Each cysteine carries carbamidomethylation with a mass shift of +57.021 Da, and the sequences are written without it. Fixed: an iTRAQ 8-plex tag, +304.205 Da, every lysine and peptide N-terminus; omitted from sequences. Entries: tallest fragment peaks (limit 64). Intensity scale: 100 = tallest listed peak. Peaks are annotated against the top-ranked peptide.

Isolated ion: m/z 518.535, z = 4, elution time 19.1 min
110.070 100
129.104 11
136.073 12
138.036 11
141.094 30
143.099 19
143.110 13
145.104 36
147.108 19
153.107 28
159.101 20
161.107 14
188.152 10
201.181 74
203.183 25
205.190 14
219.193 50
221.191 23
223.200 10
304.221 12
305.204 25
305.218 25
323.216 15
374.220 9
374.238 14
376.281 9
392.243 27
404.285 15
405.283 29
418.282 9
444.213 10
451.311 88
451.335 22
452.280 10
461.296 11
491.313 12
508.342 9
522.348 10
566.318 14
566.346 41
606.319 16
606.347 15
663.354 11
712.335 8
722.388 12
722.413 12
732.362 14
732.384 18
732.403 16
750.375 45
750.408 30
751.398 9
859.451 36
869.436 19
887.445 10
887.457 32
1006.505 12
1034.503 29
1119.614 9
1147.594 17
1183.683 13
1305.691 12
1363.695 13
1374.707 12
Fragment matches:
H immonium 110.070
y1 451.311
y2 566.346
a6 859.451
b6 887.457
b5 750.408
b7 1034.503
b1 392.243
b6-18 869.436
b5-18 732.384
b8 1147.594
b3 606.347
b10 1305.691
b11-18 1374.707
b2 491.313
b4 663.354
a8 1119.614
Best match: SVDGSHFLTGSLDK
Match probability: 99%
Competing matches: none found
PTMs: only the fixed ones
Molecular formula: C77[13C]14H147N23[15N]2O29
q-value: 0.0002
Taxon: Arachis hypogaea
Residues the ladder does not order: T9-G10, S11-L12

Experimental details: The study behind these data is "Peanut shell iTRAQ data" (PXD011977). Material from Arachis hypogaea was analysed. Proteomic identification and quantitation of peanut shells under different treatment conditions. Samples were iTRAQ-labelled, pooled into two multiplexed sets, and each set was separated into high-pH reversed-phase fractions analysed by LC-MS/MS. Conditions of this sample: run type: fraction series; material: shell; extract: high-pH reversed-phase peptide fraction; itraq channels: mixed treatment conditions. Digestion: trypsin. Measurements were performed with TripleTOF 5600 as the instrument.